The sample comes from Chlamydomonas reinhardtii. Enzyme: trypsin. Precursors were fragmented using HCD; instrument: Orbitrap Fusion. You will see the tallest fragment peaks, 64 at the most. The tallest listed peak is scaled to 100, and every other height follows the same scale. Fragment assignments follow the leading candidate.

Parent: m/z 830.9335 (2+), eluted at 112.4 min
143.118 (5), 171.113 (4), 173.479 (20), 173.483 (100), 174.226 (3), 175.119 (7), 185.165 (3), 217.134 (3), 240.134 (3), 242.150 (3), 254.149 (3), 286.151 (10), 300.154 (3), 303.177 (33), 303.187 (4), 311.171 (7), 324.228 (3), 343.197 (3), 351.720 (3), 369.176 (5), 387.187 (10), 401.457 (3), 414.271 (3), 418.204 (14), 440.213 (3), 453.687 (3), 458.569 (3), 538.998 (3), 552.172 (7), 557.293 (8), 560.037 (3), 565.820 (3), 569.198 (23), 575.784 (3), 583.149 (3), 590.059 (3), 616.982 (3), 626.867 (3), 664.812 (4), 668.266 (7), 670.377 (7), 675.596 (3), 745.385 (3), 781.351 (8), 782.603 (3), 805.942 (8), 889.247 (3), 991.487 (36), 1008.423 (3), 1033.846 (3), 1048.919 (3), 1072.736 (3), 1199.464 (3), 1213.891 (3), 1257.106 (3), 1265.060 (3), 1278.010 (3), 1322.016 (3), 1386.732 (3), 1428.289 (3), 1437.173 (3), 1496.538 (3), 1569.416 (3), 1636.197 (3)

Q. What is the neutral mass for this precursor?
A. Result 1659.852 Da; calc: (m/z − 1.00728) × 2.

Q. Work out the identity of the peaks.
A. y1 +R = 175.119; y2 +Q = 303.177; y3 +D = 418.204; y4 +C(triox) = 569.198; y5 +V = 668.266; y6 +L = 781.351; y8 +PI = 991.487; b2 +AV = 171.113; b6 = 557.293; b7 +I = 670.377; y2-NH3 = 286.151; y4-NH3 = 552.172; b3-H2O = 240.134; b4-H2O = 311.171; a2 = 143.118; int. ALD = 300.154; int. IPI = 324.228; int. SALD = 387.187

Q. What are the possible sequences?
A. AVSALDIPILVC(triox)DQR [90%]